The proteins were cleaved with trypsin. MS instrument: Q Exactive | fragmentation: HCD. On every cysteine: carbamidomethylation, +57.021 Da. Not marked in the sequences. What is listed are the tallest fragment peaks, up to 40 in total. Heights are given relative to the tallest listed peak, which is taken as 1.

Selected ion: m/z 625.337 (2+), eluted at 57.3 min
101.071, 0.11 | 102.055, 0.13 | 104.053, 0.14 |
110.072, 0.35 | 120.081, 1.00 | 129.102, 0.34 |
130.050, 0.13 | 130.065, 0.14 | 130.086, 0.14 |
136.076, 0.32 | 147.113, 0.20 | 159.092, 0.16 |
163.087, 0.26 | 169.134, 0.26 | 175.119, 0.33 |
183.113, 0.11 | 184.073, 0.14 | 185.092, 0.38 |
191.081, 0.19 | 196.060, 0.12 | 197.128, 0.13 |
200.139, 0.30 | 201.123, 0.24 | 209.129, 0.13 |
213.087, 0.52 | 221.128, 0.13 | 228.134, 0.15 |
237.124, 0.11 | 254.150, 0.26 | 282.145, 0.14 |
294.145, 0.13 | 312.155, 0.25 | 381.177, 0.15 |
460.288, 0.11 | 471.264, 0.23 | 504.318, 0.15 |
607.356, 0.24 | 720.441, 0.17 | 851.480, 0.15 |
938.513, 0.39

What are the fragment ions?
[(120.081, "imm. F"), (213.087, "b2"), (938.513, "y8"), (185.092, "a2"), (175.119, "y1"), (169.134, "int PV-CO"), (312.155, "b3"), (607.356, "y5"), (720.441, "y6"), (381.177, "b4-H2O"), (851.480, "y7"), (104.053, "imm. M"), (294.145, "b3-H2O"), (197.128, "int PV"), (460.288, "y4")]

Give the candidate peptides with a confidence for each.
DPVSMLFSVVR, near certain

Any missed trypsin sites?
No missed sites.